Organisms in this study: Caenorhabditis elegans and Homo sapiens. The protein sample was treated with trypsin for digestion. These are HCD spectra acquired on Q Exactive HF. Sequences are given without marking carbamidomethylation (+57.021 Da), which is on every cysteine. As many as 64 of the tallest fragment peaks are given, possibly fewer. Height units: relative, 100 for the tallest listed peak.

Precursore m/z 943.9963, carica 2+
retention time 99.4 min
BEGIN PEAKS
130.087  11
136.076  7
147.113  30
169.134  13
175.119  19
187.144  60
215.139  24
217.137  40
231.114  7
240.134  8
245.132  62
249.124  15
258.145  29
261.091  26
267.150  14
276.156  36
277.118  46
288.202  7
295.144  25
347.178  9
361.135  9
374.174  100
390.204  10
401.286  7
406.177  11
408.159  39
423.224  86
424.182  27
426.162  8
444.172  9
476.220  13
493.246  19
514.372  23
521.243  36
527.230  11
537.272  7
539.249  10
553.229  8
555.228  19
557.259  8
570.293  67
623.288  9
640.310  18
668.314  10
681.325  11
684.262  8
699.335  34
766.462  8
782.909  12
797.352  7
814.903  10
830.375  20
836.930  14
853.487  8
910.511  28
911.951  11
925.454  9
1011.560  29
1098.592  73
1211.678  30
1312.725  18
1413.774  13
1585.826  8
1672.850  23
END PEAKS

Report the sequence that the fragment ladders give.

The precursor appears at m/z 943.9963 with charge 2+; its neutral mass is 1885.978 Da.

We read the y series from the C-terminus, starting from water plus a proton (19.018):
y1 175.119: +156.101 = R
y2 288.202: +113.083 = L/I
y3 401.286: +113.084 = L/I
y4 514.372: +113.086 = L/I
y6 766.462: +252.090 = perhaps D + H (order unknown)
y7 853.487: +87.025 = S
y8 910.511: +57.024 = G
y9 1011.560: +101.049 = T
y10 1098.592: +87.032 = S
y11 1211.678: +113.086 = L/I
y12 1312.725: +101.047 = T
y13 1413.774: +101.049 = T
y15 1585.826: +172.052 = perhaps D + G (order unknown)
y16 1672.850: +87.024 = S
Whole peptide (MH+) minus the last y ion: 214.14 = perhaps L/I + T (order unknown)

What the steps support is [gap 214.14]S[gap 172.052]TTLSTGS[gap 252.090]LLLR; they leave the rest open. L is written for L/I.

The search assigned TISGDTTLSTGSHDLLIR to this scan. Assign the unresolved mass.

The gap of 214.14 is TI, calculated 214.132.
The gap of 172.052 is GD, calculated 172.048.
The gap of 252.090 is HD, calculated 252.086.
Total: 1885.975 Da calculated, 1885.978 Da from the precursor.

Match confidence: 99%
What each peak is:
y10	1098.592
a2	187.144
y11	1211.678
y9	1011.560
internal-ISG	258.145
y8	910.511
b2	215.139
y4	514.372
y16	1672.850
y1	175.119
y12	1312.725
y16++	836.930
y13	1413.774
internal-SGDT	361.135
internal-ISG-H2O	240.134
y6	766.462
y7	853.487
b6-H2O	557.259
y15	1585.826
y2	288.202
y3	401.286